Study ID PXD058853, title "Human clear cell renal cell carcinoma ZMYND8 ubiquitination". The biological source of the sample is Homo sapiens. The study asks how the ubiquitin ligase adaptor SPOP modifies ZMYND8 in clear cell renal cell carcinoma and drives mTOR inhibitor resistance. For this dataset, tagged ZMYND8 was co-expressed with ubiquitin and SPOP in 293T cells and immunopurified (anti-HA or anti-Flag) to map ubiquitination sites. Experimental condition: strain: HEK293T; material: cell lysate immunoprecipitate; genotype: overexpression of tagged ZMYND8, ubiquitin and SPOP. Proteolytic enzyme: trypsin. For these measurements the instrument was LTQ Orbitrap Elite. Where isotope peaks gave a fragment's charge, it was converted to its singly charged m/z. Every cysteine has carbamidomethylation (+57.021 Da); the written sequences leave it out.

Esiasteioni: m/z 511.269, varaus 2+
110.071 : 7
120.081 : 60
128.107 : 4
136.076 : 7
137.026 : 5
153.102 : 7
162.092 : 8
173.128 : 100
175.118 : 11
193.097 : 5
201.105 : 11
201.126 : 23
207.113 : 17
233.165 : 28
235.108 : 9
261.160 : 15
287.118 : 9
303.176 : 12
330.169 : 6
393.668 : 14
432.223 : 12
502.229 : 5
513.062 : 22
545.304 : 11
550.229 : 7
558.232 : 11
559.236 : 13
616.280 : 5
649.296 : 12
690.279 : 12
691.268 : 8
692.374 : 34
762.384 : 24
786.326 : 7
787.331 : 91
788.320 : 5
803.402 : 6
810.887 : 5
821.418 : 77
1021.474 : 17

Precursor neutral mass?
In daltons, 1020.523, from (m/z − 1.00728) × 2.

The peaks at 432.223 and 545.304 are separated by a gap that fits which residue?
Spacing 113.081 -> leucine or isoleucine (L/I), residue mass 113.084.

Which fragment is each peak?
{"120.081": "Imm-F", "173.128": "a2", "175.118": "y1", "201.126": "b2", "233.165": "internal FL-CO", "261.160": "internal FL", "303.176": "y2", "330.169": "b3", "432.223": "y3", "545.304": "y4", "692.374": "y5", "803.402": "y6-H2O", "821.418": "y6"}

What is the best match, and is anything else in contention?
SIEFLEQR
ID confidence: very strong, 99%

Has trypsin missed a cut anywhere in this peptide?
Zero missed sites.

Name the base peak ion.
m/z 173.128: a2, the first 2 residues (SI), charge 1+, minus CO.

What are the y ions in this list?
y1, y2, y3, y4, y5 and y6.